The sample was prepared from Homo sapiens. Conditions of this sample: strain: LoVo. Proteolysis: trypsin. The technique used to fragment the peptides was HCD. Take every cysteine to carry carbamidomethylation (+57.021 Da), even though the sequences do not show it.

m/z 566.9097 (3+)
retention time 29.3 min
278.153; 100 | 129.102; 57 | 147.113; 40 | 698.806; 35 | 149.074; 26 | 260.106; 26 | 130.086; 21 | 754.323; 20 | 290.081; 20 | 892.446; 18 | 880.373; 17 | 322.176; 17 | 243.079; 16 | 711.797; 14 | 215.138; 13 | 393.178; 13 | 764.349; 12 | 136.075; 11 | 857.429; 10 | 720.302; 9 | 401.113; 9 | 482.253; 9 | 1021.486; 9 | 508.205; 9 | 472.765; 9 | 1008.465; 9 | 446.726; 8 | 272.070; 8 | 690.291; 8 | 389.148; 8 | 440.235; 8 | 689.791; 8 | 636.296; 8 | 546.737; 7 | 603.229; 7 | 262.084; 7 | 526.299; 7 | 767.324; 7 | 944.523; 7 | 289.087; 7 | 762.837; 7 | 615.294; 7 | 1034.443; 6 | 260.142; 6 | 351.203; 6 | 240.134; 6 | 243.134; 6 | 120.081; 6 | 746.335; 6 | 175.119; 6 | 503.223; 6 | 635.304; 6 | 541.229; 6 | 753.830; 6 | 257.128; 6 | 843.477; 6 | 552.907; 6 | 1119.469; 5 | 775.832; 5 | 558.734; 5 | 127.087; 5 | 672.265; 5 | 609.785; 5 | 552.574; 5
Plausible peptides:
1. [+43.0058]-MQCEVKDEKDDMK	99%
Mods: carbamylation on the N-terminus
Molecular formula: C66H111N19O27S3
Calculated monoisotopic mass: 1697.7059 Da
Bonds covered: 9 of 12
Taxon: Homo sapiens
Neutral mass: 1697.707 Da
Order not shown by the fragments: C3-V5, D7-E8
Ion assignments:
mz,ion
129.102,y1-H2O
130.086,y1-NH3
147.113,y1
260.142,y2-H2O
278.153,y2
389.148,internal CEV
393.178,y3
508.205,y4
609.785,y10-H2O²⁺
636.296,y5
690.291,y11-NH3²⁺
698.806,y11²⁺
753.830,y12-H2O²⁺
754.323,y12-NH3²⁺
762.837,y12²⁺
880.373,y7
1008.465,y8
Likely co-fragmented peptide: IEKEELDMK/2 at m/z 567.79, with b2 243.134, y5 635.304, y6 764.349, b7 857.429, y7 892.446, y8 1021.486